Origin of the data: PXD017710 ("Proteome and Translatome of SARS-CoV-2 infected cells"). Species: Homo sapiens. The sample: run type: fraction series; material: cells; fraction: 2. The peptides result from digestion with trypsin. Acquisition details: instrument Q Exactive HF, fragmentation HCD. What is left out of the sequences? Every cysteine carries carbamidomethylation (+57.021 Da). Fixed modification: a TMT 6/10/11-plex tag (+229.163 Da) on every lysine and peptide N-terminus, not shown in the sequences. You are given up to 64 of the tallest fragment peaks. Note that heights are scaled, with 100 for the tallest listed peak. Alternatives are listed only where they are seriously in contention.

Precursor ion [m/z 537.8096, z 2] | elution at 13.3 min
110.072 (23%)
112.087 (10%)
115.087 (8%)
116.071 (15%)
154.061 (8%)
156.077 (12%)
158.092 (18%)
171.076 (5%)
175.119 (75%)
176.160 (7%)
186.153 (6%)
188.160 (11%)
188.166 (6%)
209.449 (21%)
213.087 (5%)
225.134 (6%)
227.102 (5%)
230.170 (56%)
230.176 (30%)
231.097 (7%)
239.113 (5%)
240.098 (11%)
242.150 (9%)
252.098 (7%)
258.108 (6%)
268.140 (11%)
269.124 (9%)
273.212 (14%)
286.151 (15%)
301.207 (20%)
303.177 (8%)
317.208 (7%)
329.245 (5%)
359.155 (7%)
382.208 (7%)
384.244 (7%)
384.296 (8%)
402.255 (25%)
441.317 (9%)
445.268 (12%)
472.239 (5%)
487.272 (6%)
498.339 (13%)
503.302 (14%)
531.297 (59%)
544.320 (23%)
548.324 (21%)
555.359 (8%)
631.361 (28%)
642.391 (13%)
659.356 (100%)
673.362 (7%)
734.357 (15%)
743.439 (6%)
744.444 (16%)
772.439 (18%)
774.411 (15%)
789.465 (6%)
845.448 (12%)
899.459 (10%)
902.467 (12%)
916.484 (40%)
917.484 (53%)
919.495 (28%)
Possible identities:
1. ATEQLQR	very strong
Formula: C42[13C]4H80N13[15N]O15 | Mass error: +1.3 ppm | Intensity explained: 51% | Backbone bonds with an ion: 6 of 6 | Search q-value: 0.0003 | Residues the ladder does not order: none
Identified fragments: imm. R-NH3 at 112.087; y1-NH3 at 158.092; y1 at 175.119; whole tag at 230.170; a1 at 273.212; y2-NH3 at 286.151; b1 at 301.207; y2 at 303.177; int TEQ at 359.155; b2-H2O at 384.244; b2 at 402.255; int TEQL at 472.239; a3 at 503.302; b3 at 531.297; y4 at 544.320; a4 at 631.361; b4 at 659.356; y5 at 673.362; a5 at 744.444; b5 at 772.439; y6 at 774.411